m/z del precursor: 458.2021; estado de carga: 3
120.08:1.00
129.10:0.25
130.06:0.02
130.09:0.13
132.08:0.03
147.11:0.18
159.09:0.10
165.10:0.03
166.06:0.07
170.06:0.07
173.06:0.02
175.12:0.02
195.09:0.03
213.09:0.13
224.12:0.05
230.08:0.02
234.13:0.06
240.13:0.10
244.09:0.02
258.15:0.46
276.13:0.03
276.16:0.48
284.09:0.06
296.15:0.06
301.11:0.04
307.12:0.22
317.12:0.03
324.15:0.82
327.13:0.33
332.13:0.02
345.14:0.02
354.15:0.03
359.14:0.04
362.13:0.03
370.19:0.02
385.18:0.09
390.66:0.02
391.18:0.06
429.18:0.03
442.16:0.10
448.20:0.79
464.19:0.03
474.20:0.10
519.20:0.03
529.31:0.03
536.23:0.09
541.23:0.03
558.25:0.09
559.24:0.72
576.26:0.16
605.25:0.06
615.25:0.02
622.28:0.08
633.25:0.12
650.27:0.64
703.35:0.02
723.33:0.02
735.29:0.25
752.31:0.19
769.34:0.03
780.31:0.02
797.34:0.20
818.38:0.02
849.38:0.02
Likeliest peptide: WHPDNFQGDEK (confidence 0.99)
Mods: none; Chemical formula: C61H81N17O20; Calculated mass: 1371.5844 Da; Mass error: +0.1 ppm; Intensity explained: 79%; Bond coverage: 8 of 10; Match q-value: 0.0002; Measured neutral mass: 1371.584 Da
Peak identities:
120.08:1.00 <Imm-F>
129.10:0.25 <y1-18>
130.06:0.02 <unassigned>
130.09:0.13 <y1-17>
132.08:0.03 <unassigned>
147.11:0.18 <y1>
159.09:0.10 <Imm-W>
165.10:0.03 <unassigned>
166.06:0.07 <unassigned>
170.06:0.07 <unassigned>
173.06:0.02 <int. GD>
175.12:0.02 <unassigned>
195.09:0.03 <unassigned>
213.09:0.13 <int. PD>
224.12:0.05 <unassigned>
230.08:0.02 <int. DN>
234.13:0.06 <unassigned>
240.13:0.10 <unassigned>
244.09:0.02 <unassigned>
258.15:0.46 <y2-18>
276.13:0.03 <unassigned>
276.16:0.48 <y2>
284.09:0.06 <unassigned>
296.15:0.06 <a2>
301.11:0.04 <unassigned>
307.12:0.22 <unassigned>
317.12:0.03 <b5-17^2+>
324.15:0.82 <b2>
327.13:0.33 <int. PDN>
332.13:0.02 <unassigned>
345.14:0.02 <unassigned>
354.15:0.03 <unassigned>
359.14:0.04 <unassigned>
362.13:0.03 <unassigned>
370.19:0.02 <unassigned>
385.18:0.09 <unassigned>
390.66:0.02 <b6-17^2+>
391.18:0.06 <y3>
429.18:0.03 <unassigned>
442.16:0.10 <unassigned>
448.20:0.79 <y4>
464.19:0.03 <int. HPDN>
474.20:0.10 <int. PDNF>
519.20:0.03 <unassigned>
529.31:0.03 <unassigned>
536.23:0.09 <b4>
541.23:0.03 <unassigned>
558.25:0.09 <y5-18>
559.24:0.72 <y5-17>
576.26:0.16 <y5>
605.25:0.06 <unassigned>
615.25:0.02 <unassigned>
622.28:0.08 <a5>
633.25:0.12 <b5-17>
650.27:0.64 <b5>
703.35:0.02 <unassigned>
723.33:0.02 <y6>
735.29:0.25 <unassigned>
752.31:0.19 <unassigned>
769.34:0.03 <a6>
780.31:0.02 <b6-17>
797.34:0.20 <b6>
818.38:0.02 <unassigned>
849.38:0.02 <unassigned>

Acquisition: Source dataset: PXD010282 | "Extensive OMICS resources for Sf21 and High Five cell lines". The study covers Spodoptera frugiperda and Trichoplusia ni. Sample details: strain: High Five; material: cells; extract: tryptic peptides, high pH reversed-phase prefractionated; method: MaxQuant Andromeda peak list, HCD FTMS. Digestion protease: trypsin. Charge deconvolution was applied to those fragments whose charge was readable.